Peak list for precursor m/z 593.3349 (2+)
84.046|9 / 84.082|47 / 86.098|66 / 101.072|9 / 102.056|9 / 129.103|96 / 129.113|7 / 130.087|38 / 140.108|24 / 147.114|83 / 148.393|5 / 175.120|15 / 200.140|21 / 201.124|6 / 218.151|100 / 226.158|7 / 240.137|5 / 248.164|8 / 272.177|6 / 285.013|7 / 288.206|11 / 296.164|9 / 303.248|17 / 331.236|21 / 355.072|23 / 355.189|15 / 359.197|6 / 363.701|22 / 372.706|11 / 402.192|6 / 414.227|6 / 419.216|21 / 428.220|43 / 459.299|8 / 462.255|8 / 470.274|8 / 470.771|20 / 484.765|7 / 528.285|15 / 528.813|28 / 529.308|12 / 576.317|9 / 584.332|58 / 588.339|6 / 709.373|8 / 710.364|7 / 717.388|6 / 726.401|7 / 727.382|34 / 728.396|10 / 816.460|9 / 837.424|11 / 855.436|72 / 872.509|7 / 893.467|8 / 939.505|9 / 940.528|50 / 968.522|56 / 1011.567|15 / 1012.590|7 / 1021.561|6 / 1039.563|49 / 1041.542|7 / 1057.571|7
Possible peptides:
1. EK(+56.03)RQEQIAK - 0.90
Monoisotopic mass: 1184.6513 Da
Precursor mass error: +3.3 ppm
Matched intensity: 76%
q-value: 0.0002
Source protein: Small ribosomal subunit protein eS6 (RPS6, P62753)
Taxon: Homo sapiens
Measured neutral mass: 1184.655 Da
Peak identities: {"imm E-H2O": 84.05, "imm K-NH3": 84.08, "imm L/I": 86.10, "imm Q": 101.07, "a1": 102.06, "y1-H2O": 129.10, "imm R": 129.11, "y1-NH3": 130.09, "y1": 147.11, "y2-H2O": 200.14, "y2-NH3": 201.12, "y2": 218.15, "b2-H2O": 296.16, "y3": 331.24, "b5-H2O^2": 355.19, "b6-H2O^2": 419.22, "b6^2": 428.22, "y4": 459.30, "b3": 470.27, "b7^2": 484.77, "y8^2": 528.81, "parent-H2O^2": 584.33, "y5": 588.34, "b5-H2O": 709.37, "b5": 727.38, "b6-H2O": 837.42, "b6": 855.44, "y7": 872.51, "a7": 940.53, "b7": 968.52, "a8": 1011.57, "b8-H2O": 1021.56, "b8": 1039.56}

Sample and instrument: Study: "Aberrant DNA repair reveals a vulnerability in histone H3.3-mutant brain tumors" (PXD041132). Material from Homo sapiens was analysed. Recorded for this sample: strain: U2OS; material: cells (histone gel bands from total extract). Peptides were produced with trypsin as the protease. Tandem mass spectra were obtained on Q Exactive HF by means of HCD fragmentation.